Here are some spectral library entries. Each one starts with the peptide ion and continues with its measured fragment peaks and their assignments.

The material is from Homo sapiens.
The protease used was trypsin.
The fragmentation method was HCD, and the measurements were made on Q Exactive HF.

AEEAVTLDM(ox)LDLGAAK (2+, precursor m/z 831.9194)
(120.081 279) / (122.915 71) / (129.102 270) (y1-H2O) / (130.065 99) / (130.087 148) (y1-NH3) / (136.076 266)
(147.102 69) / (147.114 178) (y1) / (155.082 83) / (159.092 294) / (173.092 588) (a2) / (173.128 102)
(175.119 85) / (183.113 104) / (185.165 108) / (187.107 101) / (197.130 69) (internal-TL-H2O) / (201.087 1000) (b2)
(201.124 252) (y2-NH3) / (206.823 120) / (213.159 82) / (215.139 106) (internal-TL) / (216.099 72) / (218.150 142) (y2)
(228.135 94) / (229.119 389) (internal-LD) / (243.135 116) / (255.133 66) / (259.092 89) (internal-EE) / (283.138 70)
(289.186 88) (y3) / (300.155 103) (internal-EAV) / (301.112 99) / (312.116 97) (b3-H2O) / (317.218 79) / (328.187 279)
(330.130 488) (b3) / (346.208 255) (y4) / (365.185 79) / (401.163 460) (b4) / (403.232 337) / (459.290 409) (y5)
(472.250 85) / (500.246 96) / (516.316 81) / (543.244 76) / (574.321 114) (y6) / (878.441 104)
(885.458 242) / (949.463 372) (y9) / (998.560 145) / (1002.830 107) / (1062.548 139) (y10) / (1091.549 134)
(1092.526 104) / (1099.588 377) / (1100.605 100) / (1163.605 558) (y11) / (1220.574 115) / (1221.581 272)
(1262.652 87) (y12) / (1333.682 103) (y13)
How sure: very high

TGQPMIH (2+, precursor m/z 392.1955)
(124.040 979) / (131.082 82) (a2) / (156.077 956) (y1) / (159.077 137) (b2) / (169.134 491) / (175.119 162)
(188.038 100) / (197.128 95) / (201.105 99) / (207.949 132) / (229.101 389) / (262.138 113)
(269.160 311) (y2) / (385.254 88) / (414.236 110) / (482.308 271) / (488.233 485) / (496.936 89)
(497.105 83) / (497.254 277) (y4) / (579.358 1000)
How sure: very high

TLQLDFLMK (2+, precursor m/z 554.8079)
(120.081 190) (Imm-F) / (129.102 28) (y1-H2O) / (142.123 42) / (143.119 61) / (147.113 42) (y1) / (169.133 34)
(187.144 1000) (a2) / (197.129 43) (b2-H2O) / (201.124 22) / (213.158 26) / (215.139 104) (b2) / (217.136 33)
(230.077 26) / (242.148 40) (internal-LQ) / (262.151 198) / (278.154 96) (y2) / (345.104 33) / (376.187 122) (internal-LDF)
(391.237 45) (y3) / (459.221 28) / (479.848 24) / (487.219 42) / (489.269 29) (internal-LDFL) / (504.249 33)
(536.350 27) / (538.306 90) (y4) / (653.328 77) (y5) / (766.411 101) (y6) / (767.426 26) / (877.451 124) (y7-NH3)
(894.471 125) (y7)
How sure: very high

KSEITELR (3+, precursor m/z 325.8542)
(120.081 558) / (129.102 550) / (130.087 233) / (136.076 217) / (140.071 50) / (141.102 67)
(145.050 35) / (147.112 233) / (156.113 57) / (158.092 278) (y1-NH3) / (166.062 66) / (169.097 126)
(175.119 909) (y1) / (183.149 145) / (185.128 32) / (187.144 43) (internal-IT-CO) / (189.088 47) (internal-SE-CO) / (195.113 72)
(197.129 165) (internal-IT-H2O) / (198.124 49) (b2-H2O) / (199.109 34) (b2-NH3) / (203.102 42) (internal-TE-CO) / (206.807 142) / (212.141 46)
(213.087 51) (internal-TE-H2O) / (213.124 33) / (215.139 58) (internal-IT) / (217.082 49) (internal-SE) / (231.098 36) (internal-TE) / (234.123 66)
(258.144 113) / (271.147 56) / (271.177 104) (y2-NH3) / (276.157 53) / (288.203 1000) (y2) / (297.157 53)
(309.158 119) / (310.142 35) / (317.220 48) / (345.176 294) (b3) / (362.203 115) / (369.224 315)
(399.233 303) (y3-H2O) / (412.222 66) / (417.246 701) (y3) / (430.272 42) / (450.247 46) / (456.257 53)
(458.262 127) (b4) / (482.306 55) / (500.280 44) (y4-H2O) / (504.280 46) / (518.295 332) (y4) / (579.357 37)
How sure: very high